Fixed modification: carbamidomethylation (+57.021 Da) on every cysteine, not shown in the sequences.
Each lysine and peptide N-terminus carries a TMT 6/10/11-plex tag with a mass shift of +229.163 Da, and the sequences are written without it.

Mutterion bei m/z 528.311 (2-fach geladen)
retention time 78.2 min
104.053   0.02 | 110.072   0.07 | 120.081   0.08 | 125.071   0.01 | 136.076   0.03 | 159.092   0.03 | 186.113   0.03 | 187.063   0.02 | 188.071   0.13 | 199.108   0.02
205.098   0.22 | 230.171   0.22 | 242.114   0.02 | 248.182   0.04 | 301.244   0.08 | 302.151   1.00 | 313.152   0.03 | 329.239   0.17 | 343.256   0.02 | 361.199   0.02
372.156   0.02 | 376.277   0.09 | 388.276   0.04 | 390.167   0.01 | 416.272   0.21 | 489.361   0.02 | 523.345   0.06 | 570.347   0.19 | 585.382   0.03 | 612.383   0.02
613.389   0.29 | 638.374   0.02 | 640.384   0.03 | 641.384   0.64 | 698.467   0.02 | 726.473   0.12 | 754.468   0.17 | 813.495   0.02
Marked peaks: imm(W) at 159.092, y1 at 205.098, cleaved tag at 230.171, int(SPG) at 242.114, a1 at 301.244, y2 at 302.151, int(SPGA) at 313.152, b1 at 329.239, a2 at 388.276, b2 at 416.272, b4 at 570.347, a5 at 613.389, b5 at 641.384, a6 at 726.473, b6 at 754.468
Possible peptides:
1) VSPGAIPW, confident
PTMs: only the fixed ones
Chemical formula: C48[13C]4H79N10[15N]O12
Calculated mass: 1054.6014 Da
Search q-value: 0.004
Source protein: trypsin (habp2, A0A669DNA3)
Location: 507-514
Taxon: Oreochromis niloticus
Measured neutral mass: 1054.607 Da

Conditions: Taxonomy: Oreochromis niloticus niloticus. The sample: fraction: 5. The enzyme used for digestion was trypsin. The instrument in this experiment was Q Exactive; ions were fragmented by HCD.